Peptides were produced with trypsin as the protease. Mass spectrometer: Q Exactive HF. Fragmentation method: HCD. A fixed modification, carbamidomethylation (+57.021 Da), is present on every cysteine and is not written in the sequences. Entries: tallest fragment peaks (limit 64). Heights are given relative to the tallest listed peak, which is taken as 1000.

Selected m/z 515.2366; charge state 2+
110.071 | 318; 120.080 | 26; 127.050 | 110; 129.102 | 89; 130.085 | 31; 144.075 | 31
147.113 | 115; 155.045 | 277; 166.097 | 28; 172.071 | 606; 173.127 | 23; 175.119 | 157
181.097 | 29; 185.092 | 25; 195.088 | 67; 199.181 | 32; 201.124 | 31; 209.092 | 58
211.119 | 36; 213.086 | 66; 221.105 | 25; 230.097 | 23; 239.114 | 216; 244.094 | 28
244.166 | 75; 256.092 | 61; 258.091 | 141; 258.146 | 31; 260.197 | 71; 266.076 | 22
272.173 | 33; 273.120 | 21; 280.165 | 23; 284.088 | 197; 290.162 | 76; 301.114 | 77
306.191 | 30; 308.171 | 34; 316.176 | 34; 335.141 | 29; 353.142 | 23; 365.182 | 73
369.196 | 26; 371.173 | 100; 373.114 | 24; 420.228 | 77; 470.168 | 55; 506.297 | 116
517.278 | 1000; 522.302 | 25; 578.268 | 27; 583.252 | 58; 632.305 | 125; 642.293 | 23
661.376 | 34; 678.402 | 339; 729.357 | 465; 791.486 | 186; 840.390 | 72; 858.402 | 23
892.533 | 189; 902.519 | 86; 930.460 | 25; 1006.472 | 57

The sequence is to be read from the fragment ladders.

With a charge of 2+, the precursor at m/z 515.2366 amounts to 1028.459 Da as a neutral molecule.

Reading the y ions from the C-terminus, with water plus a proton (19.018) as the start:
y1 147.113: +128.095 = K
y2 260.197: +113.084 = L/I
y3 420.228: +160.031 = C(+57.02)
y4 517.278: +97.050 = P
y5 632.305: +115.027 = D
y6 729.357: +97.052 = P
y7 858.402: +129.045 = E
Between the last y ion and the whole peptide (MH+): 171.06 = tentatively G + N, order unknown

b-ion series, N-terminus onward, starting at 1.007 (a proton):
b2 172.071: +171.064 = tentatively G + N, order unknown
b3 301.114: +129.043 = E

These steps get as far as [gap 171.064]EPDPCLK, leaving the gaps open. L = Leu or Ile.

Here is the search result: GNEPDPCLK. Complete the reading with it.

171.064 = GN (calculated 171.064)
Total: 1028.460 Da calculated, 1028.459 Da from the precursor.

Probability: 0.99
Annotation: 147.113 -> y1 | 260.197 -> y2 | 420.228 -> y3 | 517.278 -> y4 | 632.305 -> y5 | 729.357 -> y6 | 365.182 -> y6^2 | 858.402 -> y7 | 172.071 -> b2 | 301.114 -> b3 | 129.102 -> y1-H2O | 130.085 -> y1-NH3 | 840.390 -> y7-H2O | 155.045 -> b2-NH3 | 284.088 -> b3-NH3 | 144.075 -> a2 | 273.120 -> a3 | 185.092 -> PD-CO internal | 213.086 -> PD internal | 230.097 -> PC-CO internal | 244.094 -> NE internal | 258.091 -> PC internal | 371.173 -> PCL internal | 373.114 -> DPC internal | 470.168 -> PDPC internal | 583.252 -> PDPCL internal
Probably mixed in: HTLPLVGHR, charge 2, m/z 515.30; its peaks: 175.119 -> y1 | 239.114 -> b2 | 369.196 -> y3 | 678.402 -> y6 | 791.486 -> y7 | 892.533 -> y8